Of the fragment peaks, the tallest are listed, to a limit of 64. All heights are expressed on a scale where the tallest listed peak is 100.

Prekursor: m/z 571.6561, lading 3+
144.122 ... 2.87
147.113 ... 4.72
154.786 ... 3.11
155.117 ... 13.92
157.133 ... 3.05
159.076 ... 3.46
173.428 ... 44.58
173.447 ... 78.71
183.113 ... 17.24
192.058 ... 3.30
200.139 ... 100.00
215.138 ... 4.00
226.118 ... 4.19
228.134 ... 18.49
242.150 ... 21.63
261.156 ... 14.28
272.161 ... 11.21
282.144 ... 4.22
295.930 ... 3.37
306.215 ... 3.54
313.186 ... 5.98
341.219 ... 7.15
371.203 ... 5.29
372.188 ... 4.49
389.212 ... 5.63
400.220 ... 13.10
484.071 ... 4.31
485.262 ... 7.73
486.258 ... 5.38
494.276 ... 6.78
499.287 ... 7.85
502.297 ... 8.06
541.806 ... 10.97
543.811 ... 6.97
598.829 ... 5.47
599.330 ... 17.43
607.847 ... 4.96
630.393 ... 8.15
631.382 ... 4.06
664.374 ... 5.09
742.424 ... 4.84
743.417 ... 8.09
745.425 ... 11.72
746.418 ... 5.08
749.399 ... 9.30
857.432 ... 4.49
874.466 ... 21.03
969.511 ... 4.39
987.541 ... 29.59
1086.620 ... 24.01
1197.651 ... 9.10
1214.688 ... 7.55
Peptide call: NISAIQVLEDKIQNK, 0.99
PTMs: none
Elemental formula: C74H129N21O25
Calculated mass: 1711.9468 Da
Error: -0.2 ppm
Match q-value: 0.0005
From protein: Transcriptional regulator, sigma-54-dependent (CD630_28630, Q183V1)
Organism: Clostridioides difficile
Measured neutral mass: 1711.946 Da
Peak assignments:
y(1)	147.11
internal SA	159.08
a(2)	200.14
b(2)	228.13
internal IQ	242.15
y(2)	261.16
internal ISA	272.16
internal AIQ	313.19
internal IQV	341.22
y(3)-H2O	371.20
y(3)-NH3	372.19
y(3)	389.21
internal SAIQ	400.22
internal LEDK	486.26
y(8) 2+	494.28
b(5)	499.29
y(4)	502.30
y(9) 2+	543.81
y(10)-H2O 2+	598.83
y(10)-NH3 2+	599.33
y(10) 2+	607.85
y(5)	630.39
y(11) 2+	664.37
y(13) 2+	743.42
y(6)	745.43
y(7)-NH3	857.43
y(7)	874.47
y(8)	987.54
y(9)	1086.62
y(10)-NH3	1197.65
y(10)	1214.69

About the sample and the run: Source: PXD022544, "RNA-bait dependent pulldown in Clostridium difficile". This one is from Clostridioides difficile 630. Bait RNAs coupled to adaptor-biotin streptavidin Dynabeads M-270; lysate applied, washed, eluted with LDS sample buffer; LC-MS/MS on Orbitrap Fusion. Peptides were produced with trypsin as the protease. Fragmentation was carried out by HCD, with Orbitrap Fusion as the instrument.